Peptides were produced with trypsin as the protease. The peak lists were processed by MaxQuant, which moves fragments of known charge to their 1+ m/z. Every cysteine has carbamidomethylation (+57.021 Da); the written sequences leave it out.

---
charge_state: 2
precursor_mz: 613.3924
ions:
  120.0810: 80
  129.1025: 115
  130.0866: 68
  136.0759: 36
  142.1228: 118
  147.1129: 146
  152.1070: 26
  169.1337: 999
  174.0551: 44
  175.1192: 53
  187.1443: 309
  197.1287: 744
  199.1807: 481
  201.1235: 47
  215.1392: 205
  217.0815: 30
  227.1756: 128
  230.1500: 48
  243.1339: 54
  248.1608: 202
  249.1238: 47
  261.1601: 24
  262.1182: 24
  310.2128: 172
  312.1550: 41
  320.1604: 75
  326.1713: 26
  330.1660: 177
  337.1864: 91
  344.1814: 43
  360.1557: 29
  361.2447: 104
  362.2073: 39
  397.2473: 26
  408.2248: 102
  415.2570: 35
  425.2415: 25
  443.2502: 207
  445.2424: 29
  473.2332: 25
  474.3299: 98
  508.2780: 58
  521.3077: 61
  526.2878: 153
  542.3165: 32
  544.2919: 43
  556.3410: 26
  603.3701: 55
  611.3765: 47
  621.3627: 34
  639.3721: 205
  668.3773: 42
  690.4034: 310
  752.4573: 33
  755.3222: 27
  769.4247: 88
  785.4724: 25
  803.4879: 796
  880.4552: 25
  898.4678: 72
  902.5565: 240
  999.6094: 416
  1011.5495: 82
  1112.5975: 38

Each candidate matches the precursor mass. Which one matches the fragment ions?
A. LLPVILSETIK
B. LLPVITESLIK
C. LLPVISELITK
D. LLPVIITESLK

C: LLPVISELITK. A count of matched b and y ions gives 7 for A, 6 for B, 11 for C and 6 for D.

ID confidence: high
What each peak is: 129.1025 = y1-H2O, 130.0866 = y1-NH3, 147.1129 = y1, 199.1807 = a2, 227.1756 = b2, 230.1500 = y2-H2O, 248.1608 = y2, 310.2128 = internal-LPV, 312.1550 = internal-ISE-H2O, 330.1660 = internal-ISE, 361.2447 = y3, 397.2473 = internal-PVIS, 443.2502 = internal-ISEL, 474.3299 = y4, 526.2878 = internal-PVISE, 603.3701 = y5, 639.3721 = internal-PVISEL, 690.4034 = y6, 752.4573 = b7, 785.4724 = y7-H2O, 803.4879 = y7, 902.5565 = y8, 999.6094 = y9